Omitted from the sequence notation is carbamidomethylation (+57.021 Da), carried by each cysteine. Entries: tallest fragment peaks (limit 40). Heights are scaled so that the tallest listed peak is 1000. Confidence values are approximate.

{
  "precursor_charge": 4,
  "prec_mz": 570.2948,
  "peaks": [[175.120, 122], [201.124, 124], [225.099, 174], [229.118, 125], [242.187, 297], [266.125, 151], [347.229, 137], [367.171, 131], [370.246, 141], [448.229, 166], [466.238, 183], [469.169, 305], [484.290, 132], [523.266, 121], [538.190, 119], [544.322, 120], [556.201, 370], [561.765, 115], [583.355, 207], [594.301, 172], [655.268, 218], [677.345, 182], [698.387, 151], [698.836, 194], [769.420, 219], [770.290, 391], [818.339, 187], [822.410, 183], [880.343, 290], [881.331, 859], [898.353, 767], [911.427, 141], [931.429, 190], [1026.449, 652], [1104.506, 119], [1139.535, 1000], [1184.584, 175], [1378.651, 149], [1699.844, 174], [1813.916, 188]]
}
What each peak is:
347.23  y3 +SLK
484.29  y4 +H
583.36  y5 +V
698.39  y6 +D
769.42  y7 +A
1699.84  y15
266.13  b3 +AGH
367.17  b4 +T
466.24  b5 +V
1184.58  b11
698.84  b13++ +PD
242.19  y2-H2O
448.23  b5-H2O
1378.65  b13-H2O
Ranking: {"AGHTVIGYDRNPDLADVHSLK": "99%"}
Mods: none; Calculated mass: 2277.1502 Da; Mass error: -0.0 ppm; Share of listed intensity explained: 25%; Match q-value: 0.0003; Protein: 6-phosphogluconate dehydrogenase, decarboxylating (gnd, A0ABY3Z2N1); Residues: 22-42; Order not shown by the fragments: A1-H3, G7-N11, P12-D13, S19-K21

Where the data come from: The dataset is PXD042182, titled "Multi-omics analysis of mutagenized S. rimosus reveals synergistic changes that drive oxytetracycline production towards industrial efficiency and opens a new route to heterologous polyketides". The sample material stems from Streptomyces rimosus subsp. rimosus. Sample details: material: cells. Digestion was done with trypsin. Recorded on Q Exactive HF. Fragment peaks have been charge-reduced to 1+ wherever their charge could be determined.